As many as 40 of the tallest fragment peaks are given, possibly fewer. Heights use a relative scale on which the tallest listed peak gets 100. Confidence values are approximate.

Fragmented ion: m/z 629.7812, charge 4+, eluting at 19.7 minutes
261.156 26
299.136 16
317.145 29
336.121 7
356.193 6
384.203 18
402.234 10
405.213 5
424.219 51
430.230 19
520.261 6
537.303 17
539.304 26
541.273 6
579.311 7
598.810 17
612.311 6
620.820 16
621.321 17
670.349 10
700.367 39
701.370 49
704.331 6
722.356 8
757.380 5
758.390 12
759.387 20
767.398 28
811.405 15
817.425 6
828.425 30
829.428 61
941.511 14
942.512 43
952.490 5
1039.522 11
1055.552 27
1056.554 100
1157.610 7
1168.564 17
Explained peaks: y5 (539.304); y6 (670.349); y7 (767.398); y7(2+) (384.203); b3 (336.121)
Peptide: GYDSC[+57.0215]GVAVHEASMGNNPMGGLHR
Confidence: 60%
Alternative assignments: none of these, 40%
Neutral mass: 2515.096 Da
Further peaks fit a co-eluting peptide: TTNLQYIYNK/2 at m/z 629.33, with y2 (261.156); b3 (317.145); y3 (424.219); b4 (430.230); y4 (537.303); y5 (700.367); y6 (828.425); y7 (941.511); y8 (1055.552)

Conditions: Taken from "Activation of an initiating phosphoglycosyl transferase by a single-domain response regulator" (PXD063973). The biological source of the sample is Myxococcus xanthus DK 1622. Sample details: strain: DK1622 background; material: cells. Proteolytic enzyme: trypsin. Spectra from Orbitrap Exploris 480, fragmentation method HCD.